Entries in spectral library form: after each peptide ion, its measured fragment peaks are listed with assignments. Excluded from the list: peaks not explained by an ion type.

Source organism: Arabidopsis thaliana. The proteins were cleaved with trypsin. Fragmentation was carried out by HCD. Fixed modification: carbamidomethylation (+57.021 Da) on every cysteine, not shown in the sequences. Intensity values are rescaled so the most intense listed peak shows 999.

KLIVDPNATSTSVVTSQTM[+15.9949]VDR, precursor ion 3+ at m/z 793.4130
175.118	294	y1+
283.140	131	internal PNA
290.146	145	y2+
389.215	131	y3+
426.252	143	b8++
454.340	224	b4+
467.772	132	b9-H2O++
476.778	181	b9++
511.287	303	b10-H2O++
536.252	196	y4+
569.365	359	b5+
573.298	202	y5-CH4SO+
605.329	129	b12-H2O++
637.298	428	y5+
701.362	164	y6-CH4SO+
765.360	174	y6+
780.459	289	b7+
788.390	685	y7-CH4SO+
851.497	475	b8+
852.387	446	y7+
889.436	999	y8-CH4SO+
952.550	264	b9+
953.438	872	y8+
988.507	997	y9-CH4SO+
1021.575	104	b10-H2O+
1039.563	134	b10+
1052.504	766	y9+
1087.578	180	y10-CH4SO+
1151.567	137	y10+
1174.599	179	y11-CH4SO+
1209.647	416	b12-H2O+
1227.644	245	b12+
1308.732	83	b13-H2O+
1326.727	217	b13+
Posterior probability: 0.99

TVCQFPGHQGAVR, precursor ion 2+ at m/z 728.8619
133.043	146	imm(C(cam))
173.128	216	a2+
175.119	60	y1+
201.123	97	b2+
361.153	60	b3+
402.245	78	y4+
411.222	94	y8++
436.165	76	internal CQF
724.390	55	y7+
804.413	93	y8-NH3+
821.437	999	y8+
968.507	187	y9+
1096.561	105	y10+
1256.589	214	y11+
Posterior probability: 0.99